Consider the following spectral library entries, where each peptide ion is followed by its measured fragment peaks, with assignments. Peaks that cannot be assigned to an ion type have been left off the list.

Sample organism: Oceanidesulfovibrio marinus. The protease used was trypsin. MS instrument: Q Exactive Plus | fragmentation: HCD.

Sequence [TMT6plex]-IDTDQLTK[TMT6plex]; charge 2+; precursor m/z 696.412
<pre>
230.170 ... 10000 whole tag
315.259 ... 2314 a1
343.253 ... 3672 b1
376.275 ... 4282 y1
458.280 ... 6308 b2
477.323 ... 2856 y2
559.328 ... 734 b3
590.406 ... 1175 y3
674.350 ... 6080 b4
687.407 ... 3038 prec-H2O 2+
701.438 ... 900 y4-NH3
718.465 ... 5302 y4
802.414 ... 1443 b5
833.491 ... 760 y5
915.497 ... 1318 b6
934.540 ... 2929 y6
1016.549 ... 724 b7
1049.567 ... 2762 y7
</pre>
Conf.: near certain, 99%